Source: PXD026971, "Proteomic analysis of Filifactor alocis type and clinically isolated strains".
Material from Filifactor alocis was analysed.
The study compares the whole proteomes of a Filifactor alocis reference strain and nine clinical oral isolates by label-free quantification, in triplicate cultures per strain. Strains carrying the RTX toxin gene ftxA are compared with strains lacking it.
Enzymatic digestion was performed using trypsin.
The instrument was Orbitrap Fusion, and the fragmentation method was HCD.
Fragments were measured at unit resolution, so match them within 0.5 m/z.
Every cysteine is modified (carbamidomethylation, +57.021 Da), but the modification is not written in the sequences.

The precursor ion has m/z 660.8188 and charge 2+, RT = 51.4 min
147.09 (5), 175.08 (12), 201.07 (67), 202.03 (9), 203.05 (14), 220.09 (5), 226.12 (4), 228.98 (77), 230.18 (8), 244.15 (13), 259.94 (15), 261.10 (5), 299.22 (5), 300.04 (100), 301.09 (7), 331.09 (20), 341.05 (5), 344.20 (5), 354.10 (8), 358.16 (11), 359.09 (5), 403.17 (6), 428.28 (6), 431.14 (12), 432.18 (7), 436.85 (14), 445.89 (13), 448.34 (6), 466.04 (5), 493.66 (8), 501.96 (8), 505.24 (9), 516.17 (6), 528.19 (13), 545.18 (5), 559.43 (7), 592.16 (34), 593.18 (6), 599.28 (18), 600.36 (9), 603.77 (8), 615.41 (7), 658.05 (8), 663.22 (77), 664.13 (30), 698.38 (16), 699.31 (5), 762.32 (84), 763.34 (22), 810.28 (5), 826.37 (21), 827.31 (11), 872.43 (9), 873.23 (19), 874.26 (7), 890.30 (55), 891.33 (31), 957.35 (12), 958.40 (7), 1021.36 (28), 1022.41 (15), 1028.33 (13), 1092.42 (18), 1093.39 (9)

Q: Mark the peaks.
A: 147.09 y1; 201.07 a2; 226.12 y2-H2O; 228.98 b2; 244.15 y2; 300.04 b3; 341.05 y3-NH3; 358.16 y3; 403.17 a4; 431.14 b4; 436.85 y8-H2O++; 445.89 y8++; 505.24 y4; 592.16 y5; 593.18 y5 13C; 663.22 y6; 664.13 y6 13C; 762.32 y7; 763.34 y7 13C; 872.43 y8-H2O; 873.23 y8-NH3; 874.26 y8-NH3 13C; 890.30 y8; 891.33 y8 13C; 1021.36 y9; 1022.41 y9 13C; 1092.42 y10; 1093.39 y10 13C

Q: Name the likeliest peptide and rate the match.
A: DIAMQVASM(+15.99)NPK
Certainty: confident, 99%